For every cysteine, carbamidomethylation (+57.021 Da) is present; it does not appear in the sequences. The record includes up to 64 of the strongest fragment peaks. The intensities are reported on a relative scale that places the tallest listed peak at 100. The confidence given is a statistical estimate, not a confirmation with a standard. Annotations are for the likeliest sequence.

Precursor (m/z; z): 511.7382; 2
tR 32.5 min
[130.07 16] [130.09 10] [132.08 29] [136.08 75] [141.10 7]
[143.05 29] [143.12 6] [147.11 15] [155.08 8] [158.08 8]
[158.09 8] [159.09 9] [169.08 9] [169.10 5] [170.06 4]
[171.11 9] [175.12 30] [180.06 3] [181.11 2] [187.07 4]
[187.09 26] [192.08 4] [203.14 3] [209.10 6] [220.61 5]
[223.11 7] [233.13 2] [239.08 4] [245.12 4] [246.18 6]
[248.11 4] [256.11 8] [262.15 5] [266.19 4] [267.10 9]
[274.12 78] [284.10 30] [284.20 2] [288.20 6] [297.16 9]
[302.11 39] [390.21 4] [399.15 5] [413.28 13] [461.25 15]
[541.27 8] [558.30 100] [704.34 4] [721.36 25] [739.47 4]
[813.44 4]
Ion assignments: 175.12 = y1 | 262.15 = y2 | 390.21 = y3 | 461.25 = y4 | 558.30 = y5 | 721.36 = y6 | 302.11 = b2 | 158.09 = y1-NH3 | 245.12 = y2-NH3 | 541.27 = y5-NH3 | 704.34 = y6-NH3 | 284.10 = b2-H2O | 274.12 = a2 | 141.10 = int. PA-CO | 169.10 = int. PA | 297.16 = int. PAQ | 136.08 = immonium Y | 159.09 = immonium W
Suggested sequence: DWYPAQSR (confidence 99%)
Formula: C46H63N13O14
Matched intensity: 62%
Source protein: Heat shock protein beta-1 (HSPB1, A0A3Q2GTN6)
Location: 21-28
Taxon: Equus caballus

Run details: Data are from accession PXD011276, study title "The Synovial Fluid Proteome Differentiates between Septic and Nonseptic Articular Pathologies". The material is from Equus caballus. Sample details: material: synovial fluid; health: healthy; collection: post mortem, abattoir; extract: ProteoMiner low-abundance protein enrichment, on-bead tryptic digest. Cleavage enzyme: trypsin. Mass spectrometer: Q Exactive.